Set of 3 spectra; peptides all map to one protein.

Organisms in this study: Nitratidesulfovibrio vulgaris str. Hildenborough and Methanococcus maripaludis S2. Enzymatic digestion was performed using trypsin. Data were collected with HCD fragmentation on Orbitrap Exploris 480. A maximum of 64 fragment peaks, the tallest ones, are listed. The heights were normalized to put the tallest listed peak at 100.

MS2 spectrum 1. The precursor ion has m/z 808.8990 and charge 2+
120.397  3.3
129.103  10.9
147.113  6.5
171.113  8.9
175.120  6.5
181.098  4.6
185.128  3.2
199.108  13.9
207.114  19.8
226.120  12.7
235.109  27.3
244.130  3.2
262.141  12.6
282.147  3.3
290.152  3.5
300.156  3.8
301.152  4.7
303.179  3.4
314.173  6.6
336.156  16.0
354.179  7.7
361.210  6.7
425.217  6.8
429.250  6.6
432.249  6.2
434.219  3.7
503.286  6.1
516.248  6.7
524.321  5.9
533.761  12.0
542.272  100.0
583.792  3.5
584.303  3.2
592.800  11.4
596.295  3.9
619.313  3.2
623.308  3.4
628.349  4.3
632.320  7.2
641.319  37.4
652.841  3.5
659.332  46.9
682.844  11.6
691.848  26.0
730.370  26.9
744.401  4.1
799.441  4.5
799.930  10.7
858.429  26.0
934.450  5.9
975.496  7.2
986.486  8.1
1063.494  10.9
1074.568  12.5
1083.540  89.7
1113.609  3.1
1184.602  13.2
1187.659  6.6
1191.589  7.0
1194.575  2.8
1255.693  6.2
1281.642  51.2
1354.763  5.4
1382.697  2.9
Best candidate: SFTPTPQQAPQMQR 0.99
Fragment annotation:
120.397  3.3 (none)
129.103  10.9 (none)
147.113  6.5 (none)
171.113  8.9 (internal TP-CO)
175.120  6.5 (y1)
181.098  4.6 (internal TP-H2O)
185.128  3.2 (none)
199.108  13.9 (internal TP)
207.114  19.8 (a2)
226.120  12.7 (internal PQ)
235.109  27.3 (b2)
244.130  3.2 (none)
262.141  12.6 (none)
282.147  3.3 (internal TPT-H2O)
290.152  3.5 (none)
300.156  3.8 (internal TPT)
301.152  4.7 (none)
303.179  3.4 (y2)
314.173  6.6 (none)
336.156  16.0 (b3)
354.179  7.7 (internal PQQ)
361.210  6.7 (none)
425.217  6.8 (internal PQQA)
429.250  6.6 (none)
432.249  6.2 (none)
434.219  3.7 (y3)
503.286  6.1 (none)
516.248  6.7 (b5-H2O)
524.321  5.9 (none)
533.761  12.0 (y9-NH3++)
542.272  100.0 (y9++)
583.792  3.5 (y10-H2O++)
584.303  3.2 (none)
592.800  11.4 (y10++)
596.295  3.9 (none)
619.313  3.2 (none)
623.308  3.4 (none)
628.349  4.3 (none)
632.320  7.2 (y11-H2O++)
641.319  37.4 (y11++)
652.841  3.5 (none)
659.332  46.9 (y5)
682.844  11.6 (y12-H2O++)
691.848  26.0 (y12++)
730.370  26.9 (y6)
744.401  4.1 (none)
799.441  4.5 (none)
799.930  10.7 (none)
858.429  26.0 (y7)
934.450  5.9 (none)
975.496  7.2 (none)
986.486  8.1 (y8)
1063.494  10.9 (none)
1074.568  12.5 (none)
1083.540  89.7 (y9)
1113.609  3.1 (none)
1184.602  13.2 (none)
1187.659  6.6 (none)
1191.589  7.0 (none)
1194.575  2.8 (none)
1255.693  6.2 (none)
1281.642  51.2 (y11)
1354.763  5.4 (none)
1382.697  2.9 (y12)
Likely co-fragmented peptide: KGDKIVNMNIAAVDK (2+), giving y1 147.113, y2 262.141, b3 301.152, y3 361.210, b4 429.250, y4 432.249, y5 503.286, y9 975.496, y10 1074.568, b10 1113.609, b12 1255.693, b13 1354.763

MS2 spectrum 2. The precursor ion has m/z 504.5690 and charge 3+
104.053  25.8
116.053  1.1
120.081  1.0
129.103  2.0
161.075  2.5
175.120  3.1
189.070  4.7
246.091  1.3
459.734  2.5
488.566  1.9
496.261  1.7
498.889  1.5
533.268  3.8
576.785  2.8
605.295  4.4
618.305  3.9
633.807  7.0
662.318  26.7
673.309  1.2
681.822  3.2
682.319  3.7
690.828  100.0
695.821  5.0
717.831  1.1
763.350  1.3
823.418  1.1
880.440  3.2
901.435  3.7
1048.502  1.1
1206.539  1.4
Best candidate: MGGGGSFGSRPSMQR 0.99
Fragment annotation:
104.053  25.8 (imm M)
116.053  1.1 (none)
120.081  1.0 (imm F)
129.103  2.0 (none)
161.075  2.5 (a2)
175.120  3.1 (y1)
189.070  4.7 (b2)
246.091  1.3 (b3)
459.734  2.5 (y8++)
488.566  1.9 (none)
496.261  1.7 (none)
498.889  1.5 (parent-NH3+++)
533.268  3.8 (y9++)
576.785  2.8 (y10++)
605.295  4.4 (y11++)
618.305  3.9 (y5)
633.807  7.0 (y12++)
662.318  26.7 (y13++)
673.309  1.2 (none)
681.822  3.2 (y14-H2O++)
682.319  3.7 (y14-NH3++)
690.828  100.0 (y14++)
695.821  5.0 (none)
717.831  1.1 (none)
763.350  1.3 (none)
823.418  1.1 (none)
880.440  3.2 (none)
901.435  3.7 (y8-NH3)
1048.502  1.1 (y9-NH3)
1206.539  1.4 (none)

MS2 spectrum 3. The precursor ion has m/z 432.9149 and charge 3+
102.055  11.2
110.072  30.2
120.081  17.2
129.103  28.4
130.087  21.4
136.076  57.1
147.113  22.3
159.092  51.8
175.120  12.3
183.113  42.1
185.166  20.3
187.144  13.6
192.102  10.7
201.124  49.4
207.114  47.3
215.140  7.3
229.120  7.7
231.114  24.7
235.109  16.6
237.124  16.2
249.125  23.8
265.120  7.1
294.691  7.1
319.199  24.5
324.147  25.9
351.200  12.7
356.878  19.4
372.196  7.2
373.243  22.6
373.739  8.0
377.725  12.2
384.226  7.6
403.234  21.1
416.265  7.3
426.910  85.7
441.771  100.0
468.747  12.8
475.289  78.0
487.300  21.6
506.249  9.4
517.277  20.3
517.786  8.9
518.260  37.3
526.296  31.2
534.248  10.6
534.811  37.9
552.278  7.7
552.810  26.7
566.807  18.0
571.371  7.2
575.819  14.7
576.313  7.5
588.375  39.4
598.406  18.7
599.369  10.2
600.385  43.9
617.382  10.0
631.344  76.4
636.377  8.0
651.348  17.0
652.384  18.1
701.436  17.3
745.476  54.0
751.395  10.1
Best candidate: EVWHFVRPVK 0.99
Fragment annotation:
102.055  11.2 (a1)
110.072  30.2 (imm H)
120.081  17.2 (imm F)
129.103  28.4 (y1-H2O)
130.087  21.4 (y1-NH3)
136.076  57.1 (none)
147.113  22.3 (y1)
159.092  51.8 (imm W)
175.120  12.3 (none)
183.113  42.1 (none)
185.166  20.3 (none)
187.144  13.6 (none)
192.102  10.7 (none)
201.124  49.4 (a2)
207.114  47.3 (none)
215.140  7.3 (none)
229.120  7.7 (b2)
231.114  24.7 (none)
235.109  16.6 (none)
237.124  16.2 (none)
249.125  23.8 (none)
265.120  7.1 (none)
294.691  7.1 (none)
319.199  24.5 (none)
324.147  25.9 (internal WH)
351.200  12.7 (none)
356.878  19.4 (y8+++)
372.196  7.2 (none)
373.243  22.6 (y6++)
373.739  8.0 (none)
377.725  12.2 (none)
384.226  7.6 (none)
403.234  21.1 (none)
416.265  7.3 (none)
426.910  85.7 (parent-H2O+++)
441.771  100.0 (y7++)
468.747  12.8 (b7-H2O++)
475.289  78.0 (none)
487.300  21.6 (none)
506.249  9.4 (none)
517.277  20.3 (b8-H2O++)
517.786  8.9 (none)
518.260  37.3 (none)
526.296  31.2 (y8-NH3++)
534.248  10.6 (b4-H2O)
534.811  37.9 (y8++)
552.278  7.7 (none)
552.810  26.7 (none)
566.807  18.0 (b9-H2O++)
571.371  7.2 (none)
575.819  14.7 (b9++)
576.313  7.5 (none)
588.375  39.4 (none)
598.406  18.7 (y5)
599.369  10.2 (none)
600.385  43.9 (none)
617.382  10.0 (none)
631.344  76.4 (none)
636.377  8.0 (none)
651.348  17.0 (none)
652.384  18.1 (none)
701.436  17.3 (none)
745.476  54.0 (y6)
751.395  10.1 (none)

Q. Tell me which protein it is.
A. Tim44-like domain-containing protein (DVU_2771, Q727T3, Nitratidesulfovibrio vulgaris).

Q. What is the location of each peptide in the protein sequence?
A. MGGGGSFGSRPSMQR (40-54), SFTPTPQQAPQMQR (55-68), EVWHFVRPVK (297-306).

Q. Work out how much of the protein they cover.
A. 39 of the 321 residues, or 12%.